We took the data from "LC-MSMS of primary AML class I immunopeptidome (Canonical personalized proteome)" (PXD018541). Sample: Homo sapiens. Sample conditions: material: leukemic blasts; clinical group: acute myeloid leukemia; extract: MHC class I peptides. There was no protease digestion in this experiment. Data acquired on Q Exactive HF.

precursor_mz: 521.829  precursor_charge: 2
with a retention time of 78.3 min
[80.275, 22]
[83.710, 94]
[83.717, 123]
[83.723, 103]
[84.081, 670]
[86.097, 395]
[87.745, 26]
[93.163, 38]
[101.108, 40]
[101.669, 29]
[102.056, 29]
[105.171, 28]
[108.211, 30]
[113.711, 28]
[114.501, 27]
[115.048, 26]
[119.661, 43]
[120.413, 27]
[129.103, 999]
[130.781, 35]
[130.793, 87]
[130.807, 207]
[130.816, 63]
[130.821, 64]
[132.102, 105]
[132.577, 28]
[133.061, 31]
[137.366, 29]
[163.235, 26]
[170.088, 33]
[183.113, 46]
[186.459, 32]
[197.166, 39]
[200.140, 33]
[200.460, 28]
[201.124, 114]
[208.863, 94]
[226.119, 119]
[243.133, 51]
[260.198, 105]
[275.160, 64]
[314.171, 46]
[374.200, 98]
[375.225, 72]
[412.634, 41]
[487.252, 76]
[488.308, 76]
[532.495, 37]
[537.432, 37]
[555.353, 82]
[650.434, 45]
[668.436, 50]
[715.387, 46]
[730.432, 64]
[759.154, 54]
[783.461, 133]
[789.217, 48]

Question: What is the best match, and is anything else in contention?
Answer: KALEILDKI, 99%

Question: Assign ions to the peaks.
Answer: 84.081 [immonium K-NH3] | 86.097 [immonium L/I] | 101.108 [a(1)] | 102.056 [immonium E] | 132.102 [y(1)] | 183.113 [b(2)-NH3] | 200.140 [b(2)] | 260.198 [y(2)] | 314.171 [internal ALE] | 375.225 [y(3)] | 488.308 [y(4)] | 555.353 [b(5)] | 668.436 [b(6)] | 730.432 [y(6)] | 783.461 [b(7)]

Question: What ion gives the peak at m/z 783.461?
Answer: The identity of the m/z 783.461 peak is b(7): the first 7 residues (KALEILD), charge 1+.